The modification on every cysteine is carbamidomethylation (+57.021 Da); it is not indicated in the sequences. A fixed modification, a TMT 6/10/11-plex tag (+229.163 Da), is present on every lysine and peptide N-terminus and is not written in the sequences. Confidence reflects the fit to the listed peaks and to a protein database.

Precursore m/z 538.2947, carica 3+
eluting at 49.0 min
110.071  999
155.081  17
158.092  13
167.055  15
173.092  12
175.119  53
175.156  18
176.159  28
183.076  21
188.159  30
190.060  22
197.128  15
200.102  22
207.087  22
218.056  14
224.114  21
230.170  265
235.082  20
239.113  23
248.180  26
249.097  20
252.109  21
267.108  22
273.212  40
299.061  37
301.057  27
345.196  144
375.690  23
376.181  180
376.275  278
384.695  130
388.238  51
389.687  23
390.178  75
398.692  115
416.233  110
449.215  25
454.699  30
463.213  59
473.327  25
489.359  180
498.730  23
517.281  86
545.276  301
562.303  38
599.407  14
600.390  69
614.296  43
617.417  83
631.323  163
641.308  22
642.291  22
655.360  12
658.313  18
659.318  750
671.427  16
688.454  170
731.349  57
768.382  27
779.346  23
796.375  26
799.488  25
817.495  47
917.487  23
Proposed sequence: DAENHEAQLK
Conf.: very strong, 99%
Runners-up: n/a
Mods: only the fixed ones; Molecular formula: C63[13C]8H115N17[15N]2O23; Share of listed intensity explained: 81%; Bonds covered: 9 of 9; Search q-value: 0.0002; Organism: Homo sapiens; Measured neutral mass: 1611.862 Da
Fragment assignments: 110.071 -> imm. H; 200.102 -> int AQ; 224.114 -> int NH-28; 230.170 -> cleaved tag; 239.113 -> int HE-28; 249.097 -> int HE-18; 252.109 -> int NH; 267.108 -> int HE; 345.196 -> b_1; 376.275 -> y_1; 388.238 -> a_2; 389.687 -> b_5-18(2+); 390.178 -> b_5-17(2+); 398.692 -> b_5(2+); 416.233 -> b_2; 454.699 -> b_6-17(2+); 463.213 -> b_6(2+); 489.359 -> y_2; 498.730 -> b_7(2+); 517.281 -> a_3; 545.276 -> b_3; 599.407 -> y_3-18; 600.390 -> y_3-17; 617.417 -> y_3; 631.323 -> a_4; 641.308 -> b_4-18; 642.291 -> b_4-17; 659.318 -> b_4; 671.427 -> y_4-17; 688.454 -> y_4; 768.382 -> a_5; 779.346 -> b_5-17; 796.375 -> b_5; 799.488 -> y_5-18; 817.495 -> y_5

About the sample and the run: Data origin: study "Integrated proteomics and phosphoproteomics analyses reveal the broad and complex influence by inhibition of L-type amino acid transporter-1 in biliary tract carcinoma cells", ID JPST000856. Source organism: Homo sapiens. The sample: strain: KKU-213; material: biliary tract cancer cells; extract: whole proteome. The enzyme used for digestion was trypsin. Acquired on Q Exactive.